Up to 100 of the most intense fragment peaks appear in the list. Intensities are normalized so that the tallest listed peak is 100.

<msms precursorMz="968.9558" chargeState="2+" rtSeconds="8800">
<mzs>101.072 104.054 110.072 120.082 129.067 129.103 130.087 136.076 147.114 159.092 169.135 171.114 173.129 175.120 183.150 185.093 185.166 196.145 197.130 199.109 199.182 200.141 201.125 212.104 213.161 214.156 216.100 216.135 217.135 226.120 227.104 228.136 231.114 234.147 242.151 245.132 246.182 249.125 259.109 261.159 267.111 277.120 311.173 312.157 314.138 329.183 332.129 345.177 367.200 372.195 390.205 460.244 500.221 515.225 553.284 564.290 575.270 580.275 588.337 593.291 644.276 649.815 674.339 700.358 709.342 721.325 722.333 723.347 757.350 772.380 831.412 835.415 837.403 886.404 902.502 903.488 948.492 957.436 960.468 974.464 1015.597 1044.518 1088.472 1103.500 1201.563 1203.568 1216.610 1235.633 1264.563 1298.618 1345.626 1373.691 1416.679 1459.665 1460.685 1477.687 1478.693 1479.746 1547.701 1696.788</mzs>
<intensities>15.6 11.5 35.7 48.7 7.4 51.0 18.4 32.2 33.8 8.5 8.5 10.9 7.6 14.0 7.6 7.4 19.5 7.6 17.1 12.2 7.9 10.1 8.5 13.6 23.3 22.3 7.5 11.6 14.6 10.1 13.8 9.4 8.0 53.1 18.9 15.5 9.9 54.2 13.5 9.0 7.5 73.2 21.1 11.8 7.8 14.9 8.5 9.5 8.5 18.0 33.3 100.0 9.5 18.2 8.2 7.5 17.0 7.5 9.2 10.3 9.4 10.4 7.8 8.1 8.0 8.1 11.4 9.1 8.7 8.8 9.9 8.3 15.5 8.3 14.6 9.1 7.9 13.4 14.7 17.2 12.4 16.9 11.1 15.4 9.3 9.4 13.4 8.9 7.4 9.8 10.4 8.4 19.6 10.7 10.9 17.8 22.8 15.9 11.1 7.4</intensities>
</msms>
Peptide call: EFLMAEIEHYVDPESK
Confidence: near certain, 99%
Other contenders: none found
Mods: none; Chemical formula: C87H129N19O29S; Calculated mass: 1935.8924 Da; Intensity explained: 57%; Cleavages seen: 13 of 15; Species: Candida albicans
Peaks accounted for:
* 147.114 = y1
* 234.147 = y2
* 460.244 = y4
* 575.270 = y5
* 674.339 = y6
* 837.403 = y7
* 974.464 = y8
* 1103.500 = y9
* 1345.626 = y11
* 1416.679 = y12
* 1547.701 = y13
* 277.120 = b2
* 390.205 = b3
* 721.325 = b6
* 1477.687 = b12
* 129.103 = y1-H2O
* 130.087 = y1-NH3
* 216.135 = y2-H2O
* 345.177 = y3-H2O
* 957.436 = y8-NH3
* 259.109 = b2-H2O
* 372.195 = b3-H2O
* 1459.665 = b12-H2O
* 249.125 = a2
* 199.109 = int. PE-CO
* 227.104 = int. PE
* 245.132 = int. LM
* 261.159 = int. FL
* 267.111 = int. EH
* 312.157 = int. VDP
* 314.138 = int. PES
* 332.129 = int. MAE
* 515.225 = int. HYVD
* 104.054 = imm. M
* 110.072 = imm. H
* 120.082 = imm. F
* 136.076 = imm. Y
* 1478.693 = b12 M+1

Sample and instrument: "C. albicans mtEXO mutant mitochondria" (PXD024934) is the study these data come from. Material from Candida albicans was analysed. Sample conditions: material: isolated mitochondria; extract: FASP trypsin digest. Proteolysis was carried out with trypsin. These are HCD spectra acquired on LTQ Orbitrap Elite.